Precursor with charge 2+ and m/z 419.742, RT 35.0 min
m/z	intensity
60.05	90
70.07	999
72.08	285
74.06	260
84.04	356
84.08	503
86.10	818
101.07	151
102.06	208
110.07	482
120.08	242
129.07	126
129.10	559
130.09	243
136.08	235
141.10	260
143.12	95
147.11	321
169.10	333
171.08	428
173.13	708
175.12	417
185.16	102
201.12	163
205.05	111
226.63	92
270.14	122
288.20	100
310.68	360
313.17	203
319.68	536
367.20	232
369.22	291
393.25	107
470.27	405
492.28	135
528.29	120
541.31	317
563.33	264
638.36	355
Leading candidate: TVPATPPR 0.99
Calculated mass: 837.4709 Da; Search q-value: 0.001; Species: Mus musculus; Order not fixed by the main ion series: T1-V2
Peak assignments:
60.05	90	?
70.07	999	Imm-P
72.08	285	Imm-V
74.06	260	a1+
84.04	356	?
84.08	503	?
86.10	818	?
101.07	151	?
102.06	208	?
110.07	482	?
120.08	242	?
129.07	126	?
129.10	559	?
130.09	243	?
136.08	235	?
141.10	260	PA-CO internal
143.12	95	?
147.11	321	?
169.10	333	PA internal
171.08	428	?
173.13	708	a2+
175.12	417	y1+
185.16	102	?
201.12	163	b2+
205.05	111	?
226.63	92	y4-H2O++
270.14	122	PAT internal
288.20	100	?
310.68	360	y6-H2O++
313.17	203	?
319.68	536	y6++
367.20	232	?
369.22	291	y3+
393.25	107	?
470.27	405	y4+
492.28	135	?
528.29	120	?
541.31	317	y5+
563.33	264	?
638.36	355	y6+

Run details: Sample species: Mus musculus. Experimental condition: genotype: wild type. Enzyme used for proteolysis: trypsin. The fragmentation method was HCD, and the measurements were made on Q Exactive Plus.